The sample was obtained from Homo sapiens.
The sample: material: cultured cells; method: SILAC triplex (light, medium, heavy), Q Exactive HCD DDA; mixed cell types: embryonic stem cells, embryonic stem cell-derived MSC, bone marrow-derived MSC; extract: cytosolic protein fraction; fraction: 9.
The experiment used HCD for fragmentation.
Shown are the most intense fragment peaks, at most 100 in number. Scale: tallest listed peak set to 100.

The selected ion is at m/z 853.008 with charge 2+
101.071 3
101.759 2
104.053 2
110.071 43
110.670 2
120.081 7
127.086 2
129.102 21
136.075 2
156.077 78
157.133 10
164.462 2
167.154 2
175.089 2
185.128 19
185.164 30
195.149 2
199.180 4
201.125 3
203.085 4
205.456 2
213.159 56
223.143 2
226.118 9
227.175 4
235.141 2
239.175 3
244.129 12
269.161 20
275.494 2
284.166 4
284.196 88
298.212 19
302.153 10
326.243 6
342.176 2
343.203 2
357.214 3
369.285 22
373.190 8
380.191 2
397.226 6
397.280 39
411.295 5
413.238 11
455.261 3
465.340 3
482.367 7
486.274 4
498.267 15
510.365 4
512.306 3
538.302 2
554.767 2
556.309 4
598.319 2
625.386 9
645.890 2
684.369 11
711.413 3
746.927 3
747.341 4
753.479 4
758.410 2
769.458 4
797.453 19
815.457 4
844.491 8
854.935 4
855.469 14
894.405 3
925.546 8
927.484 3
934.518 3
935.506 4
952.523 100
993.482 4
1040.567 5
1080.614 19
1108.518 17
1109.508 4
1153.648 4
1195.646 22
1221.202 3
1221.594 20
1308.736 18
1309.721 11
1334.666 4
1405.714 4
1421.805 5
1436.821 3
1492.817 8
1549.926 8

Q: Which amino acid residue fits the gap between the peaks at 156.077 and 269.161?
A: They sit 113.084 apart, and that matches leucine or isoleucine (L/I) (residue mass 113.084).

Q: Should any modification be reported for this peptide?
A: No.

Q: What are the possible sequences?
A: VLALLDKPPFLTQLH (prob. 99%)

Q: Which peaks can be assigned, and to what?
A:
101.071: imm. Q
110.071: imm. H
120.081: imm. F
156.077: y1
157.133: int. LA-CO
185.128: int. LA
185.164: a2
195.149: b2-H2O
199.180: int. LL-CO
213.159: b2
227.175: int. LL
244.129: int. DK
269.161: y2
284.196: b3
298.212: int. LAL
357.214: int. LDK
369.285: a4
380.191: y3-NH3
397.280: b4
411.295: int. LALL
413.238: int. ALLD
455.261: int. PPFL
482.367: a5
498.267: y4
510.365: b5
556.309: int. PPFLT
598.319: y10++
625.386: b6
645.890: b12-H2O++
684.369: int. PPFLTQ
711.413: y12++
746.927: y13++
753.479: b7
758.410: y6
844.491: parent-NH3++
855.469: y7
934.518: y8-H2O
935.506: y8-NH3
952.523: y8
1080.614: y9
1195.646: y10
1308.736: y11
1421.805: y12
1549.926: b14